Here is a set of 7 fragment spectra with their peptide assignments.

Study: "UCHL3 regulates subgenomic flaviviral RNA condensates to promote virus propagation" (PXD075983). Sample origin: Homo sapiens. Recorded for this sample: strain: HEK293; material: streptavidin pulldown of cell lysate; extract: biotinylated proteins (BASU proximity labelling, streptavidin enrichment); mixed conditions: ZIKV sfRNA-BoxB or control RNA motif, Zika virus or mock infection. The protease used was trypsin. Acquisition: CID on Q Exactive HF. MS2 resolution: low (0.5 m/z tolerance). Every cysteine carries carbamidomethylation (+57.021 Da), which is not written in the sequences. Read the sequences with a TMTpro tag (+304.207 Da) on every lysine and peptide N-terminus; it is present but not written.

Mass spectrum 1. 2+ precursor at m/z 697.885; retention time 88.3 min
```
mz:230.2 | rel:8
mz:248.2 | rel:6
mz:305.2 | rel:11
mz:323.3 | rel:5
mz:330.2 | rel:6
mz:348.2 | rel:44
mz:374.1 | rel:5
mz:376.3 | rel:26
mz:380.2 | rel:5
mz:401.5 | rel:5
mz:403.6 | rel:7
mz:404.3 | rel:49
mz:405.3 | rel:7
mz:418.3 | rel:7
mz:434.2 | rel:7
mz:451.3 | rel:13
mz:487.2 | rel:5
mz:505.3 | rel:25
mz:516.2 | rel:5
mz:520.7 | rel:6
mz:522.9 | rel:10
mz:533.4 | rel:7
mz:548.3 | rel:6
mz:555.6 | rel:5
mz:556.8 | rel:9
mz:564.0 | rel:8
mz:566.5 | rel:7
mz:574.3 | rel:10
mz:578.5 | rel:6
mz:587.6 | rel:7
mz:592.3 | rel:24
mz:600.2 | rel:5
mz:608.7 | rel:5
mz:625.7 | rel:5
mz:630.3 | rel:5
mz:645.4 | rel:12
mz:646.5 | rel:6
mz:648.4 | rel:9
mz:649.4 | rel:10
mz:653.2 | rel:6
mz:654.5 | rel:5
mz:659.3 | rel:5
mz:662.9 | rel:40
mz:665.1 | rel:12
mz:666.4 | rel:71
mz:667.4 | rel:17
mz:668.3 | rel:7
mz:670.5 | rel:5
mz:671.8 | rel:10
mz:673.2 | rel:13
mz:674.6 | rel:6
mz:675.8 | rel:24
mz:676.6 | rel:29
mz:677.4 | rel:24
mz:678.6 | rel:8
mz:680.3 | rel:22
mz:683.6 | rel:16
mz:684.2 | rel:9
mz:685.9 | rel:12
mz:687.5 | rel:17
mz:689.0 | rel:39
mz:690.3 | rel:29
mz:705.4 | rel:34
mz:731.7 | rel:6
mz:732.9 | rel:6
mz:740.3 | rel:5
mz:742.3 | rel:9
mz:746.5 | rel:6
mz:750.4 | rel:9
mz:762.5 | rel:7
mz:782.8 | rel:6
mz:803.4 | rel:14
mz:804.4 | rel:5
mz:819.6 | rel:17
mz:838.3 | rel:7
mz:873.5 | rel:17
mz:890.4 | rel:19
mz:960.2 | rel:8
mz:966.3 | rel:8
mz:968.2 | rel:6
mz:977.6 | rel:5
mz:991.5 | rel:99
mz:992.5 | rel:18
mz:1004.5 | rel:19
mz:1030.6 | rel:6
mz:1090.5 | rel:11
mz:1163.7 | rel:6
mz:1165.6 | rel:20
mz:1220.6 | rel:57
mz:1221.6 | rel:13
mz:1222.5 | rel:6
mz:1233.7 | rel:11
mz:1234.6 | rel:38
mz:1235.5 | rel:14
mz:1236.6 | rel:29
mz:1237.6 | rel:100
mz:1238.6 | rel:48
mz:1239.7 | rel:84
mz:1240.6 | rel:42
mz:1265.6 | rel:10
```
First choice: VTSLPAMTDR (confidence 0.99)
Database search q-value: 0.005; Source protein: Mediator of RNA polymerase II transcription subunit 1 (MED1, Q15648)
Explained peaks: {"690.3": "y6+", "803.4": "y7+", "890.4": "y8+", "991.5": "y9+", "404.3": "b1+", "505.3": "b2+", "592.3": "b3+", "705.4": "b4+", "873.5": "b6+", "1004.5": "b7+", "1220.6": "b9+", "374.1": "y3-NH3+", "574.3": "b3-H2O+", "687.5": "b4-H2O+", "376.3": "a1+", "689.0": "precursor-H2O++", "405.3": "b1+ iso1", "804.4": "y7+ iso1", "992.5": "y9+ iso1", "1221.6": "b9+ iso1"}

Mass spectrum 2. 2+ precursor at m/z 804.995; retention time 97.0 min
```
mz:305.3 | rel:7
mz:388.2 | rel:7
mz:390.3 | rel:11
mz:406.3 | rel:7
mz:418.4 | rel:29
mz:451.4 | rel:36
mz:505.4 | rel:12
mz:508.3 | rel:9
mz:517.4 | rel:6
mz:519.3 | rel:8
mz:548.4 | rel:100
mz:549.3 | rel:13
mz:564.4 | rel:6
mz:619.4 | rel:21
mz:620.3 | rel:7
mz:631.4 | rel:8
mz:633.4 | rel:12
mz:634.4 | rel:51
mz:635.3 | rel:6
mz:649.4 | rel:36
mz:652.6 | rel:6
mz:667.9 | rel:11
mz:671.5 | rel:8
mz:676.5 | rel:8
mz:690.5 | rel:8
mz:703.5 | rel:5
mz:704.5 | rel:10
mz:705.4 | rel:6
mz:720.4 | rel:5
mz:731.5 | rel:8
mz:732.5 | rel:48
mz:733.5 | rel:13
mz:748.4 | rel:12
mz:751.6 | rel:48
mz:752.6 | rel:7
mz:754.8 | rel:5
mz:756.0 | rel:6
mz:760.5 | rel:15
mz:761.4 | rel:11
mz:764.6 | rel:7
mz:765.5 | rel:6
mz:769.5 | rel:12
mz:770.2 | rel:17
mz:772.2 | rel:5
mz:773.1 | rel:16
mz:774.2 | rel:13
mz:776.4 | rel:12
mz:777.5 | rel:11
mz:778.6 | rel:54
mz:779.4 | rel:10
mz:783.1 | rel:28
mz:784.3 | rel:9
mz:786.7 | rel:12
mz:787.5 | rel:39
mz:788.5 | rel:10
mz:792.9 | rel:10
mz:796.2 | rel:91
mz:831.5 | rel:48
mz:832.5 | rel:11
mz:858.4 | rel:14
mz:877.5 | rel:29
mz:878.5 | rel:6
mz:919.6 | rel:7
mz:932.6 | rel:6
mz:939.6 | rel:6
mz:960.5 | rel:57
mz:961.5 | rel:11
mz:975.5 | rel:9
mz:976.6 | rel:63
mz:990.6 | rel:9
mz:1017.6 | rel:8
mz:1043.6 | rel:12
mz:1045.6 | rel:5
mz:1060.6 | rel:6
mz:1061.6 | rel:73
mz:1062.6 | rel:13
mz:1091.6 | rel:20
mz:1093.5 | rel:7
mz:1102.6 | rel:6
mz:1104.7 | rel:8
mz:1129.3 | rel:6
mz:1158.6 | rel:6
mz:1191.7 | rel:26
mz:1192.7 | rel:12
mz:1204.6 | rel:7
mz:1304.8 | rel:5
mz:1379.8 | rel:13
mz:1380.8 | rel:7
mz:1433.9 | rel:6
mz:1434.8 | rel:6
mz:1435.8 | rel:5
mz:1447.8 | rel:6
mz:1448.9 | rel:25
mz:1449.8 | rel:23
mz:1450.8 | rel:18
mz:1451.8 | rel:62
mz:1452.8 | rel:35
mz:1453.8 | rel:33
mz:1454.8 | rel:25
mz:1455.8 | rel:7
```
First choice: LSNLVETPK (confidence 0.99)
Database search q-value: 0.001; Source protein: Histone lysine demethylase PHF8 (PHF8, Q9UPP1)
Explained peaks: {"451.4": "y1+", "548.4": "y2+", "649.4": "y3+", "778.6": "y4+", "877.5": "y5+", "990.6": "y6+", "1104.7": "y7+", "1191.7": "y8+", "418.4": "b1+", "505.4": "b2+", "619.4": "b3+", "732.5": "b4+", "831.5": "b5+", "960.5": "b6+", "1061.6": "b7+", "1158.6": "b8+", "631.4": "y3-H2O+", "760.5": "y4-H2O+", "1043.6": "b7-H2O+", "390.3": "a1+", "932.6": "a6+", "796.2": "precursor-H2O++", "549.3": "y2+ iso1", "620.3": "b3+ iso1", "733.5": "b4+ iso1", "779.4": "y4+ iso1", "832.5": "b5+ iso1", "878.5": "y5+ iso1", "961.5": "b6+ iso1", "1062.6": "b7+ iso1", "1192.7": "y8+ iso1"}

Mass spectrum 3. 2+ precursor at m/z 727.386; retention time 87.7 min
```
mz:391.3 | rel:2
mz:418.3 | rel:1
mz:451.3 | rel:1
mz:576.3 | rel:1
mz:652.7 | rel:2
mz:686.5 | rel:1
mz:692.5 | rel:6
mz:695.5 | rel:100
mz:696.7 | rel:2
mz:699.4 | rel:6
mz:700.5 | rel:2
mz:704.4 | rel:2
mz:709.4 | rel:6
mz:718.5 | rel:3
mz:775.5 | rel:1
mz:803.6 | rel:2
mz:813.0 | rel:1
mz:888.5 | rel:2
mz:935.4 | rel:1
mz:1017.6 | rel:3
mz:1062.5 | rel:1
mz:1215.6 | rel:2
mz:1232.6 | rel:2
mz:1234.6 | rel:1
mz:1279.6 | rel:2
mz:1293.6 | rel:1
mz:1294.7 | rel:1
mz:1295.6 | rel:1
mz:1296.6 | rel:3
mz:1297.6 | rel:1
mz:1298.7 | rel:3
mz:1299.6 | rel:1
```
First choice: SALQALEM[Oxidation]DR (confidence 0.90)
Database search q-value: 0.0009; Source protein: Spliceosome associated factor 3, U4/U6 recycling protein (SART3, Q15020)
Explained peaks: {"775.5": "b5+", "888.5": "b6+", "1017.6": "b7+", "1279.6": "b9+", "718.5": "precursor-H2O++"}

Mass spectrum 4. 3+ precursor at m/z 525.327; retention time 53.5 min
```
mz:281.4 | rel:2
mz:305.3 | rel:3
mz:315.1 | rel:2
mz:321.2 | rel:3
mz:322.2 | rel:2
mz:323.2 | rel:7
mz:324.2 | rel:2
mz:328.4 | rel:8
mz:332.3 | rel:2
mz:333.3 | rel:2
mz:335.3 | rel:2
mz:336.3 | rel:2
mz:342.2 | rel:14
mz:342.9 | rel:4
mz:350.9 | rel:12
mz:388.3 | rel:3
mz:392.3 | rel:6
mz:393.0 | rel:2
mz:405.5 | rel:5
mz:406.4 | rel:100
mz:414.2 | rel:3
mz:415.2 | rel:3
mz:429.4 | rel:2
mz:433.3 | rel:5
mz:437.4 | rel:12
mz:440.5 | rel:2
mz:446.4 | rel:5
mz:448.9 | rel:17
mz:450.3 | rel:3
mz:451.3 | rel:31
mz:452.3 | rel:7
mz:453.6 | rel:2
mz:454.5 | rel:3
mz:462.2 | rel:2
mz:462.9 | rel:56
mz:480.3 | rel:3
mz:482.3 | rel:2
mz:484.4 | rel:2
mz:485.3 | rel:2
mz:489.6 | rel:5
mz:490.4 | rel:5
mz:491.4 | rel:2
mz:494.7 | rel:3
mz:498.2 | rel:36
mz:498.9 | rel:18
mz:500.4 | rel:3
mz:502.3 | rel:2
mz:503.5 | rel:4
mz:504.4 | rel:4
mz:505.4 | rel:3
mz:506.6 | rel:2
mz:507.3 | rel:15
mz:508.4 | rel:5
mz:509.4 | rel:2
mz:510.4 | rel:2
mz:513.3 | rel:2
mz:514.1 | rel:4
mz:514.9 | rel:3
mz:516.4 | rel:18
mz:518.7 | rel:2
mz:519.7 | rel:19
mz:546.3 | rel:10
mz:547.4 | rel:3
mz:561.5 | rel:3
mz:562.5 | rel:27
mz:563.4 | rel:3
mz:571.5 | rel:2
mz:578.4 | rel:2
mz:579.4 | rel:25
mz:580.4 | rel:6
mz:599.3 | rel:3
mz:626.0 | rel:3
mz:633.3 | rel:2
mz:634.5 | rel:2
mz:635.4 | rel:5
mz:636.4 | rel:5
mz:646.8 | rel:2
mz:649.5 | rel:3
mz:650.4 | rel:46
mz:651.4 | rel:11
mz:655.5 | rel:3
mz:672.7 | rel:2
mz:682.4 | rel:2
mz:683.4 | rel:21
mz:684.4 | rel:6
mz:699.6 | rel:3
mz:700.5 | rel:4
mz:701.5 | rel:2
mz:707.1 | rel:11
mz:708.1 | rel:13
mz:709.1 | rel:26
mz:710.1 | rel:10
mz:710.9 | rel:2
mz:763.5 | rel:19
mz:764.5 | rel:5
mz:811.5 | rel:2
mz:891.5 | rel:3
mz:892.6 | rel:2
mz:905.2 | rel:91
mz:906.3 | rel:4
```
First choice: QIHQIAQK (confidence 0.99)
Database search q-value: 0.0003; Source protein: NF-kappa-B-repressing factor (NKRF, O15226)
Explained peaks: {"451.3": "y1+", "579.4": "y2+", "650.4": "y3+", "763.5": "y4+", "891.5": "y5+", "546.3": "b2+", "683.4": "b3+", "342.2": "b3++", "406.4": "b4++", "462.9": "b5++", "498.2": "b6++", "562.5": "b7++", "519.7": "precursor-H2O+++", "452.3": "y1+ iso1", "547.4": "b2+ iso1", "580.4": "y2+ iso1", "651.4": "y3+ iso1", "684.4": "b3+ iso1", "764.5": "y4+ iso1"}

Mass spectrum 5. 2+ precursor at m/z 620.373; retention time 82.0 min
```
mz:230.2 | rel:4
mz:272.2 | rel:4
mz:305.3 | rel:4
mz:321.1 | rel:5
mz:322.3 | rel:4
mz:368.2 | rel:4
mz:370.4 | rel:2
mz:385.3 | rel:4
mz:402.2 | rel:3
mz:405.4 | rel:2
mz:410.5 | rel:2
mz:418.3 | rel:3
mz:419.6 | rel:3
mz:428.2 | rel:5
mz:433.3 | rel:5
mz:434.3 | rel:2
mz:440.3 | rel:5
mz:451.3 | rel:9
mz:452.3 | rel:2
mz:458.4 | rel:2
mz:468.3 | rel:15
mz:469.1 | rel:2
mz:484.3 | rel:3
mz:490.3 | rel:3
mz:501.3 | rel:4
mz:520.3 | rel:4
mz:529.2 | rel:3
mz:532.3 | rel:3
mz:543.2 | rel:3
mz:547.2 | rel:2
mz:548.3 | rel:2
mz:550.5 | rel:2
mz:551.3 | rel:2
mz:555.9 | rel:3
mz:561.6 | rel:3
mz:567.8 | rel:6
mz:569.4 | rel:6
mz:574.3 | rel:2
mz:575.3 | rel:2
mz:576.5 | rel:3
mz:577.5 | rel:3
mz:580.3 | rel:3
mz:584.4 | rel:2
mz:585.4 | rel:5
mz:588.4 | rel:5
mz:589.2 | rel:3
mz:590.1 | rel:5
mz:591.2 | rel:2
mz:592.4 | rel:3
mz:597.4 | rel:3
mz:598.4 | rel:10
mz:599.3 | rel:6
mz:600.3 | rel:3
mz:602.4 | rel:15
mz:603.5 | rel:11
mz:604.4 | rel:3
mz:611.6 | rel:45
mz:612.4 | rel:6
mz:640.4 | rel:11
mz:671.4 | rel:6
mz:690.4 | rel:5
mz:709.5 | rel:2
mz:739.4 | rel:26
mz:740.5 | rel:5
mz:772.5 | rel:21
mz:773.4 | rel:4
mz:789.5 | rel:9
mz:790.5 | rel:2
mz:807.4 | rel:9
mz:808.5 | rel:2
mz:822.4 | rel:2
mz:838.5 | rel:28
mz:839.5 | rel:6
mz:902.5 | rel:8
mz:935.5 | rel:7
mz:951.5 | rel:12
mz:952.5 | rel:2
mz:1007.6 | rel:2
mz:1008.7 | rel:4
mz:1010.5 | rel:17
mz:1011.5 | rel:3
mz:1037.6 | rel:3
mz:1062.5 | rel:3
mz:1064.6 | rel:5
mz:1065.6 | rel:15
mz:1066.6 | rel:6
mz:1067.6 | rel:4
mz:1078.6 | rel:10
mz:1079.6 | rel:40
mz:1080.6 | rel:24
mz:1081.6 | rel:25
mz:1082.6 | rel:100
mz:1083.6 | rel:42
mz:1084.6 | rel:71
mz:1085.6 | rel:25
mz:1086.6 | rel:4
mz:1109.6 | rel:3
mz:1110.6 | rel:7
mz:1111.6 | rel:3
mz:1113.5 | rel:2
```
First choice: YTAVVLNR (confidence 0.99)
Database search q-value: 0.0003; Source protein: Endoribonuclease Dicer (DICER1, Q9UPY3)
Explained peaks: {"402.2": "y3+", "501.3": "y4+", "671.4": "y6+", "772.5": "y7+", "468.3": "b1+", "569.4": "b2+", "640.4": "b3+", "739.4": "b4+", "838.5": "b5+", "951.5": "b6+", "1065.6": "b7+", "272.2": "y2-NH3+", "440.3": "a1+", "1037.6": "a7+", "611.6": "precursor-H2O++", "469.1": "b1+ iso1", "740.5": "b4+ iso1", "773.4": "y7+ iso1", "839.5": "b5+ iso1", "952.5": "b6+ iso1", "1066.6": "b7+ iso1"}

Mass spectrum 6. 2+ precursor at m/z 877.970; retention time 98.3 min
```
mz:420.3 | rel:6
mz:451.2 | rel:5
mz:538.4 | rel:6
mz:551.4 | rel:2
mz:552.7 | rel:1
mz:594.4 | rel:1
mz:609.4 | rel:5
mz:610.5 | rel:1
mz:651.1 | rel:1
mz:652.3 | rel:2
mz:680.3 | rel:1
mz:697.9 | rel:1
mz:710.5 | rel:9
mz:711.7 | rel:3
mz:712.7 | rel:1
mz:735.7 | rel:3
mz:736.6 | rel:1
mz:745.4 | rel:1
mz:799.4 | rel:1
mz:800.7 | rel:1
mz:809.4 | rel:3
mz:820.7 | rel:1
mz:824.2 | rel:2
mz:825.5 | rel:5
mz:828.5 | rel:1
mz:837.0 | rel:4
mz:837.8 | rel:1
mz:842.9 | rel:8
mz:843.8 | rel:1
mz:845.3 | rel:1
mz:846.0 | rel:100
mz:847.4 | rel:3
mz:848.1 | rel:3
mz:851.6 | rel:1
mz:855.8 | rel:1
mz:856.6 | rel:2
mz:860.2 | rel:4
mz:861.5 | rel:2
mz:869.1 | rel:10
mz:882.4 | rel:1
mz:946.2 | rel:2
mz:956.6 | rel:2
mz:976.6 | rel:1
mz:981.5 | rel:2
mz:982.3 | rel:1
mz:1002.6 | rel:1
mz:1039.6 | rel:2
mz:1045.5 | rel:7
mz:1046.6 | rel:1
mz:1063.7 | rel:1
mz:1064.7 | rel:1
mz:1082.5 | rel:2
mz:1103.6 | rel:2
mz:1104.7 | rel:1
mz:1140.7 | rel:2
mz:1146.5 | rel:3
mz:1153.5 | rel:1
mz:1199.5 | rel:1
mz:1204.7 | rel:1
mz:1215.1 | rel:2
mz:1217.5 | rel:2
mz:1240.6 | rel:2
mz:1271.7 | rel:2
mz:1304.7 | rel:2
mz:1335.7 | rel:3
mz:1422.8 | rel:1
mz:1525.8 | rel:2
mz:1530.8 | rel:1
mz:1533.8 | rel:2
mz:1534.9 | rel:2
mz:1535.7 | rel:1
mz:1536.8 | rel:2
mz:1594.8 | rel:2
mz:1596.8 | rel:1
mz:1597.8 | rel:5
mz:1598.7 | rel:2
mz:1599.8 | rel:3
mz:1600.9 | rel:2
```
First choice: DMTM[Oxidation]FVTASK (confidence 0.99)
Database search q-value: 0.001; Source protein: Eukaryotic translation initiation factor 3 subunit I (EIF3I, Q13347)
Explained peaks: {"451.2": "y1+", "538.4": "y2+", "609.4": "y3+", "710.5": "y4+", "809.4": "y5+", "956.6": "y6+", "1335.7": "y9+", "420.3": "b1+", "1045.5": "b6+", "1146.5": "b7+", "869.1": "precursor-H2O++", "610.5": "y3+ iso1", "1046.6": "b6+ iso1"}

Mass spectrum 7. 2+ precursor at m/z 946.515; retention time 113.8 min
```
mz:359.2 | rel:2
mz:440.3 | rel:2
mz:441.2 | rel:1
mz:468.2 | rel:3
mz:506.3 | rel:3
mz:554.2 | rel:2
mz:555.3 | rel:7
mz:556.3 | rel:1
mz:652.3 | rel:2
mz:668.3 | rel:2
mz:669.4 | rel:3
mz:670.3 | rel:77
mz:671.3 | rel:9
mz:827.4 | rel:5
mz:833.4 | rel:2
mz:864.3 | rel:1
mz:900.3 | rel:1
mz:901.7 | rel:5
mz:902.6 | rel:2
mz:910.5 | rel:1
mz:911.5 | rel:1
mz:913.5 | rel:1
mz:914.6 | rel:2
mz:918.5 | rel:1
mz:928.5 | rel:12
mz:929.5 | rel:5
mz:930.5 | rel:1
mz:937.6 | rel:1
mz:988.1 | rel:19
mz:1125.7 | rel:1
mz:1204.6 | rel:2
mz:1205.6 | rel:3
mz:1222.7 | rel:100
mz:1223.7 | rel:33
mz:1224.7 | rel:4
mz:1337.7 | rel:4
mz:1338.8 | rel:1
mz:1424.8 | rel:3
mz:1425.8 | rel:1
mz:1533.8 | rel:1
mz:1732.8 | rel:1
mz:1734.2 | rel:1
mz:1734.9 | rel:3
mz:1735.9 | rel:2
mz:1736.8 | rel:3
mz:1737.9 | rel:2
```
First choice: YSDPPVNFLPVPSR (confidence 0.99)
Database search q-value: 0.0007; Source protein: Putative ATP-dependent RNA helicase DHX57 (DHX57, Q6P158)
Explained peaks: {"1222.7": "y11+", "669.4": "y12++", "1424.8": "y13+", "468.2": "b1+", "670.3": "b3+", "1533.8": "b11+", "1205.6": "y11-NH3+", "652.3": "b3-H2O+", "671.3": "b3+ iso1", "1223.7": "y11+ iso1", "1425.8": "y13+ iso1"}